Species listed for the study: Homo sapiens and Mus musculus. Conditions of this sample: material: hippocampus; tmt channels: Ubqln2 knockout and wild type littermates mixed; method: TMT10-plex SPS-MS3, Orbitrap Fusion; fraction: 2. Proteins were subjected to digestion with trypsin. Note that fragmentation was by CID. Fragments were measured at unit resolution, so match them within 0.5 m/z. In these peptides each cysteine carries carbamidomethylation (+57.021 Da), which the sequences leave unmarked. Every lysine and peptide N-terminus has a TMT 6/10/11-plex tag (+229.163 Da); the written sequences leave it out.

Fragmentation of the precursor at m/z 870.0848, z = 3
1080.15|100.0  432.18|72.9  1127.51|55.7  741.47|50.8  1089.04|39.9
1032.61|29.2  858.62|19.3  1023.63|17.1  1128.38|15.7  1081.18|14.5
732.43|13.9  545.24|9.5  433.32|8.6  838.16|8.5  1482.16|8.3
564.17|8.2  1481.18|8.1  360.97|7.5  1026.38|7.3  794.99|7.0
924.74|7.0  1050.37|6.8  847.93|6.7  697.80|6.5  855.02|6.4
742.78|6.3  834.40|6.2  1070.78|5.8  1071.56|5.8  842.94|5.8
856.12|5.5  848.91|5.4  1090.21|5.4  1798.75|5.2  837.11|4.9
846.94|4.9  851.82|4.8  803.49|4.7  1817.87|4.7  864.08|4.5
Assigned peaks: 432.18 (y3), 545.24 (y4), 741.47 (y12++), 360.97 (b1), 1026.38 (b8), 1127.51 (b9), 564.17 (b9++), 742.78 (b12++), 1032.61 (b17++), 1089.04 (b18++), 732.43 (y12-H2O++), 834.40 (b14-H2O++), 1023.63 (b17-H2O++), 1080.15 (b18-H2O++), 864.08 (parent-H2O+++), 433.32 (y3 isotope), 1128.38 (b9 isotope)
Proposed peptide: MPPAAAEETPPYSNYNTLPCR (very likely, 90%)
PTMs: only the fixed ones; Calculated mass: 2607.2300 Da; Share of listed intensity explained: 74%; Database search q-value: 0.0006; Neutral mass: 2607.233 Da